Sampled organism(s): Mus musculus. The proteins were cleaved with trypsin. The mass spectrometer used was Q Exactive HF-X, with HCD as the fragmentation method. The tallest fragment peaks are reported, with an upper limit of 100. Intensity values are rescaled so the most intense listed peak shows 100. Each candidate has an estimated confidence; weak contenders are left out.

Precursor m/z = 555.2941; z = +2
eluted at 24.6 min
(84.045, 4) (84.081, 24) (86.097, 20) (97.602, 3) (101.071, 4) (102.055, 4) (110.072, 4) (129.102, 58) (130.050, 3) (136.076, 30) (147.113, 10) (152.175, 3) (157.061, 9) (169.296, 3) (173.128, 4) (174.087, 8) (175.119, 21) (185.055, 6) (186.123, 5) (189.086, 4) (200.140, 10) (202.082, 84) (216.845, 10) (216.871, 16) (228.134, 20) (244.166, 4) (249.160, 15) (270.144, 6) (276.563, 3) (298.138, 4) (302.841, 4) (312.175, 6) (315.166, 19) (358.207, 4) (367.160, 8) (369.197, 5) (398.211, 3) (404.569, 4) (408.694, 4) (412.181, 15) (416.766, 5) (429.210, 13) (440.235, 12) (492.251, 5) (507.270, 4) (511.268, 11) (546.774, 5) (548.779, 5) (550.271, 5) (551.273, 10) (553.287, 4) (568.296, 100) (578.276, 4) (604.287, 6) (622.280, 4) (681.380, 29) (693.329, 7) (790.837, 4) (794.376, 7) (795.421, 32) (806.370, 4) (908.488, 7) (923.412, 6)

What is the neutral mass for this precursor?
That works out to 1108.574 Da: (m/z − 1.00728) × 2.

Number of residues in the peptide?
Its length is 11 residues.

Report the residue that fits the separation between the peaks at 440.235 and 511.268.
The distance between the peaks is 71.033, which fits the residue mass of alanine (A), 71.037.

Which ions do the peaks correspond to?
y1+ +R 175.12
y2+ +H 312.18
y3+ +G 369.20
y4+ +A 440.24
y5+ +A 511.27
y6+ +G 568.30
y7+ +I 681.38
y8+ +N 795.42
y8++ 398.21
y9+ +L 908.49
b2+ +SN 202.08
b3+ +L 315.17
b4+ +N 429.21
y6-NH3+ 551.27
b2-NH3+ 185.06
b3-NH3+ 298.14
b4-NH3+ 412.18
a2+ 174.09
p-NH3++ 546.77
NL-CO internal 200.14
NL internal 228.13
Imm-L/I 86.10
Imm-H 110.07

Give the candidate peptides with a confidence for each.
SNLNIGAAGHR - 0.99

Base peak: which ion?
You are looking at y6+ at m/z 568.296, which corresponds to the last 6 residues (GAAGHR), charge 1+.

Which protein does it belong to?
Tudor domain-containing protein 3 (Tdrd3, Q91W18), residues 252 to 262.